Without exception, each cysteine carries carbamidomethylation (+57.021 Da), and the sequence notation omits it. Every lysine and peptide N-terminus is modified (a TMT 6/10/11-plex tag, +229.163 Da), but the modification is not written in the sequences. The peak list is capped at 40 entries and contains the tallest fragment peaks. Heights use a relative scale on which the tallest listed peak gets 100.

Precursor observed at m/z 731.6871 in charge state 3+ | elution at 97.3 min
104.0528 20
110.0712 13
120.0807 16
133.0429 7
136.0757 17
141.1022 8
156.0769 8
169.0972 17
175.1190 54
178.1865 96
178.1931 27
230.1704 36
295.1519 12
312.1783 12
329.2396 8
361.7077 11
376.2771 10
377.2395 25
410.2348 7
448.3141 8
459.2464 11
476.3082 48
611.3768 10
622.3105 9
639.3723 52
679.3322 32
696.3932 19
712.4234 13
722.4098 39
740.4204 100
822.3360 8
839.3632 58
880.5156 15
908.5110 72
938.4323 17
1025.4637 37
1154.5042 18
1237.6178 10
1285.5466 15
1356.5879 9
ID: FVYTPAMESVCGYFHR, 0.99
Mods: only the fixed ones | Molecular formula: C98[13C]4H146N23[15N]O26S2 | Calculated mass: 2192.0386 Da | Mass error: +0.4 ppm | Backbone bonds with an ion: 15 of 15 | Order taken from the database: none
Annotated peaks:
104.0528 20 imm M
110.0712 13 imm H
120.0807 16 imm F
133.0429 7 imm C(cam)
136.0757 17 imm Y
141.1022 8 internal PA-28
156.0769 8 none
169.0972 17 internal PA
175.1190 54 y1
178.1865 96 none
178.1931 27 none
230.1704 36 intact tag
295.1519 12 y2-17
312.1783 12 y2
329.2396 8 none
361.7077 11 none
376.2771 10 none
377.2395 25 b1
410.2348 7 none
448.3141 8 a2
459.2464 11 y3
476.3082 48 b2
611.3768 10 a3
622.3105 9 y4
639.3723 52 b3
679.3322 32 y5
696.3932 19 none
712.4234 13 a4
722.4098 39 b4-18
740.4204 100 b4
822.3360 8 y6-17
839.3632 58 y6
880.5156 15 a6
908.5110 72 b6
938.4323 17 y7
1025.4637 37 y8
1154.5042 18 y9
1237.6178 10 b9-18
1285.5466 15 y10
1356.5879 9 y11

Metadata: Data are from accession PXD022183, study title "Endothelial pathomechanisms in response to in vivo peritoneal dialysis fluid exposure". The sample originates from Homo sapiens. Proteolytic enzyme: trypsin. These are HCD spectra acquired on Q Exactive.